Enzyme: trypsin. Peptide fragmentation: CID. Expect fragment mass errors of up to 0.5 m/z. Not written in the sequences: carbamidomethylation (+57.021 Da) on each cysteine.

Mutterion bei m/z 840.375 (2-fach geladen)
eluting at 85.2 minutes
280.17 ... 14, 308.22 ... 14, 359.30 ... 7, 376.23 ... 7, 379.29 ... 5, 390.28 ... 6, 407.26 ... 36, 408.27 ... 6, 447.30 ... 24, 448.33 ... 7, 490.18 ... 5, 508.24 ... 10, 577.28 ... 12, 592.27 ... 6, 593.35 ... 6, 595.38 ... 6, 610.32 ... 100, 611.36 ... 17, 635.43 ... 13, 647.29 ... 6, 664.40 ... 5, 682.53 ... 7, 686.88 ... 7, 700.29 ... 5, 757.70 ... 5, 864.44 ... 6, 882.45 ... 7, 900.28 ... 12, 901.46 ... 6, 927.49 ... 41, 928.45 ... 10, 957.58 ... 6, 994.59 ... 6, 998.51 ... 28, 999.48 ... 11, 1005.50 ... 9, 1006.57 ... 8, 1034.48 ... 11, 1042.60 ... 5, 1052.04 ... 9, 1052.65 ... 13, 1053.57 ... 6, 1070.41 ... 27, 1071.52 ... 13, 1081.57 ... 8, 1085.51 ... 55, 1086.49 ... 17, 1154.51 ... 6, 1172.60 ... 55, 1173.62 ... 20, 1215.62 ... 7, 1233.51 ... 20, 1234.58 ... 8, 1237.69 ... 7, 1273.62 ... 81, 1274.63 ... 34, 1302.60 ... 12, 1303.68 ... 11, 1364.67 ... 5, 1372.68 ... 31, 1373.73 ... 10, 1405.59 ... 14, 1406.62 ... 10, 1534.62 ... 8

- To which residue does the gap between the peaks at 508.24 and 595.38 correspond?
  Gap of 87.14 observed, consistent with residue mass 87.03 for serine (S).

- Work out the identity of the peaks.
  a2 = 280.17; b2 = 308.22; a3 = 379.29; y3 = 390.28; b3 = 407.26; b3 iso1 = 408.27; y4 = 447.30; y4 iso1 = 448.33; b4-18 = 490.18; b4 = 508.24; b5-18 = 577.28; y5-18 = 592.27; b5 = 595.38; y5 = 610.32; y5 iso1 = 611.36; b6-18 = 664.40; y13^2+ = 686.88; b8-18 = 882.45; b8 = 900.28; b8 iso1 = 901.46; y8 = 927.49; y8 iso1 = 928.45; b9 = 957.58; y9 = 998.51; y9 iso1 = 999.48; a10 = 1042.60; b10 = 1070.41; b10 iso1 = 1071.52; y10 = 1085.51; y10 iso1 = 1086.49; y11-18 = 1154.51; y11 = 1172.60; y11 iso1 = 1173.62; b11-18 = 1215.62; b11 = 1233.51; b11 iso1 = 1234.58; y12 = 1273.62; y12 iso1 = 1274.63; y13 = 1372.68; y13 iso1 = 1373.73; b13 = 1405.59; b13 iso1 = 1406.62

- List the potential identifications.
  CFVTSSAM[+15.9949]GIYGDQK, probability 99%

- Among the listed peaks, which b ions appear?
  b2, b3, b4, b5, b8, b9, b10, b11 and b13.